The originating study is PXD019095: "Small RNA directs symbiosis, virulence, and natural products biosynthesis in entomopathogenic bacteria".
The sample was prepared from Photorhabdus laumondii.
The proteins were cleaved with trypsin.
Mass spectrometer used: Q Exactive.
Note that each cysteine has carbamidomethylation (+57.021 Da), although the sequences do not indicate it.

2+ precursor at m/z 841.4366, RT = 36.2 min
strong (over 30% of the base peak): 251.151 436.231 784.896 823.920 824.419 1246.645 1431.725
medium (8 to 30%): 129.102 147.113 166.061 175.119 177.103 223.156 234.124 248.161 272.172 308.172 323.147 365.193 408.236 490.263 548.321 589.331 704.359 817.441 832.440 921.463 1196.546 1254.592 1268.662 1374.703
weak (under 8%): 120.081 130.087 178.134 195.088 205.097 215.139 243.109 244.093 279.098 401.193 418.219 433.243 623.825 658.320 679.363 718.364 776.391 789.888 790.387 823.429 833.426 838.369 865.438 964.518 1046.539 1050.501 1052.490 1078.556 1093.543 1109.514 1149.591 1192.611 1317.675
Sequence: LHGGAPANFLDVGGGATK, very high
Modifications: none; Formula: C74H116N22O23; Theoretical neutral mass: 1680.8584 Da; Share of listed intensity explained: 67%; Bond coverage: 15 of 17; Organism: Photorhabdus laumondii
What each peak is: 120.081 (Imm-F); 129.102 (y1-H2O); 130.087 (y1-NH3); 147.113 (y1); 195.088 (int HG); 223.156 (a2); 243.109 (int GGGA); 248.161 (y2); 251.151 (b2); 308.172 (b3); 323.147 (int HGGA); 365.193 (b4); 408.236 (a5); 418.219 (b5-H2O); 433.243 (y5); 436.231 (b5); 490.263 (y6); 589.331 (y7); 623.825 (y13²⁺); 658.320 (int PANFLD); 704.359 (y8); 718.364 (b8); 784.896 (y17²⁺); 817.441 (y9); 832.440 (parent-H2O²⁺); 865.438 (b9); 964.518 (y10); 1078.556 (y11); 1093.543 (b11); 1149.591 (y12); 1192.611 (b12); 1246.645 (y13); 1317.675 (y14); 1374.703 (y15); 1431.725 (y16)